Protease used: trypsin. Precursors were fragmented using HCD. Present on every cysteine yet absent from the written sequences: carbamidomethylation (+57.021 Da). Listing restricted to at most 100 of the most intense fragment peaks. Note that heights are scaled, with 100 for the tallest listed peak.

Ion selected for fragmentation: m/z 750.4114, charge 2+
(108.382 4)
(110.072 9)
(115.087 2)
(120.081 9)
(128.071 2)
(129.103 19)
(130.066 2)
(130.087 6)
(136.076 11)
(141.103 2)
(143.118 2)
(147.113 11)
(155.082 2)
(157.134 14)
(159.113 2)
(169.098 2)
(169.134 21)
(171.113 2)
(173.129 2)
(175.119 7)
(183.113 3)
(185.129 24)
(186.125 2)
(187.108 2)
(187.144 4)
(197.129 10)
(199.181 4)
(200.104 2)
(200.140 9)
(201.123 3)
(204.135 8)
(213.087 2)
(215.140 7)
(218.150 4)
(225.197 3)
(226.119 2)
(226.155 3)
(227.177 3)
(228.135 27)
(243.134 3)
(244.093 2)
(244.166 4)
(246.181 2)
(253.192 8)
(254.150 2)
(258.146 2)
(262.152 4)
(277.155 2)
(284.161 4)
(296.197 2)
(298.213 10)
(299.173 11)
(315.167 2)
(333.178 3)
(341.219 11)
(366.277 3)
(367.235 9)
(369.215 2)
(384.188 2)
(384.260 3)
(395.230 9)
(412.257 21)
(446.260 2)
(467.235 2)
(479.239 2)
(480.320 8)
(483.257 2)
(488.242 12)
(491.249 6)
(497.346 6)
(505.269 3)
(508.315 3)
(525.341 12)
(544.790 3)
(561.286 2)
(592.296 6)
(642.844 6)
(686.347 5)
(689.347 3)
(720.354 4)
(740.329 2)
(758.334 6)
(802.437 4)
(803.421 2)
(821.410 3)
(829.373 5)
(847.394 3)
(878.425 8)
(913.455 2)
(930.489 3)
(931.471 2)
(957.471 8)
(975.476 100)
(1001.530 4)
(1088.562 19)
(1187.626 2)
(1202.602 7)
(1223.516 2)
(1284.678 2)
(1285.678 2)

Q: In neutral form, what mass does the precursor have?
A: In daltons, 1498.808, from (m/z − 1.00728) × 2.

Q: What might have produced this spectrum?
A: ALLNLPGTQTSGEAK (90%)

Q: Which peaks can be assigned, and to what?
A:
m/z 975.476: y10
m/z 228.135: internal LN
m/z 185.129: b2
m/z 412.257: b4
m/z 129.103: y1-H2O
m/z 1088.562: y11
m/z 157.134: a2
m/z 525.341: b5
m/z 488.242: y10++
m/z 147.113: y1
m/z 341.219: internal LLN
m/z 298.213: b3
m/z 395.230: b4-NH3
m/z 200.140: y2-H2O
m/z 957.471: y10-H2O
m/z 878.425: y9
m/z 1202.602: y12
m/z 592.296: y6
m/z 497.346: a5
m/z 130.087: y1-NH3
m/z 491.249: y5
m/z 218.150: y2
m/z 199.181: internal LL-CO
m/z 720.354: y7
m/z 821.410: y8
m/z 544.790: y11++
m/z 508.315: b5-NH3
m/z 384.260: a4
m/z 201.123: y2-NH3
m/z 227.177: internal LL
m/z 155.082: internal PG
m/z 369.215: internal LPGT
m/z 384.188: internal PGTQ
m/z 479.239: y10-H2O++

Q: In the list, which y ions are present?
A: y1, y2, y5, y6, y7, y8, y9, y10, y11 and y12.

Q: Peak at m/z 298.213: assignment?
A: mz=298.213; ion=b3; description=the first 3 residues (ALL), charge 1+

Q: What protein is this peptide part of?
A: Target of EGR1 protein 1 (TOE1, Q96GM8), residues 348 to 362.

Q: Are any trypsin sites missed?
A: No.